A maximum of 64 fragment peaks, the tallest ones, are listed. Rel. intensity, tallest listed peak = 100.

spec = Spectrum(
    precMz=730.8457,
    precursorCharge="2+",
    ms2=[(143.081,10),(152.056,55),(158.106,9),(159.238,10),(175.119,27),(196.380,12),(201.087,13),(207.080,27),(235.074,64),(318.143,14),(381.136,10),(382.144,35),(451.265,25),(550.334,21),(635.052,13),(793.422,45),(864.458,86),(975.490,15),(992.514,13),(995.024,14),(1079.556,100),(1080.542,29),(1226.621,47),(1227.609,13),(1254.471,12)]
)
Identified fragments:
175.119	y1+
451.265	y3+
550.334	y4+
793.422	y6+
864.458	y7+
992.514	y8+
1079.556	y9+
1226.621	y10+
235.074	b2+
382.144	b3+
975.490	y8-NH3+
318.143	b3-CH4SO+
207.080	a2+
What it could be:
1. M(+15.99)SFSQAQDVYLR (confidence 99%)
Mods: oxidation on M1
Chemical formula: C63H97N17O21S
Calculated monoisotopic mass: 1459.6766 Da
Intensity explained: 72%
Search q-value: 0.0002

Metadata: This one is from Caenorhabditis elegans. Peptides were produced with trypsin as the protease. For these measurements the instrument was Q Exactive. Note that fragments of known charge are reported as if singly charged.